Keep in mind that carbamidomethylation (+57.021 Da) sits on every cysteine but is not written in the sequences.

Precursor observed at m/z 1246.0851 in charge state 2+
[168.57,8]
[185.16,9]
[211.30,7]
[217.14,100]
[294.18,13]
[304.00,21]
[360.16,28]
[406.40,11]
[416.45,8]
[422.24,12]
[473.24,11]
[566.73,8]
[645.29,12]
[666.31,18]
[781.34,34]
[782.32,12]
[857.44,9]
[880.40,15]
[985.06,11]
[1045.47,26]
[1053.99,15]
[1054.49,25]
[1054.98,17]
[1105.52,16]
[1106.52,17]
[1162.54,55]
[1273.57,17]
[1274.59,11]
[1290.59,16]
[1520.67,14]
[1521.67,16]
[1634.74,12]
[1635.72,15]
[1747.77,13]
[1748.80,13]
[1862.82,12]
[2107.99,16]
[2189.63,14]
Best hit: IVGDPFDLNTEQGPQVDEDQFK - 99%
Modifications: none
Elemental formula: C109H163N27O40
Theoretical neutral mass: 2490.1551 Da
Backbone bonds with an ion: 12 of 21
Order not shown by the fragments: I1-D4, P5-F6, D7-L8, T10-E11, P14-Q15, E18-D19, F21-K22
Peak annotations: 185.16 a2, 294.18 y2, 360.16 DPF internal, 422.24 y3, 473.24 PFDL internal, 666.31 y5, 781.34 y6, 857.44 b8, 880.40 y7, 1045.47 y18-NH3++, 1053.99 y18++, 1054.49 y18++ M+1, 1105.52 y9, 1106.52 y9 M+1, 1162.54 y10, 1273.57 y11-NH3, 1290.59 y11, 1520.67 y13, 1521.67 y13 M+1, 1634.74 y14, 1862.82 y16

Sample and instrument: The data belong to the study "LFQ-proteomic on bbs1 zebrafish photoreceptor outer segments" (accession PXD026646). The sample is from Danio rerio. Protease for the digest: trypsin. The fragmentation method was HCD, and the measurements were made on Q Exactive HF.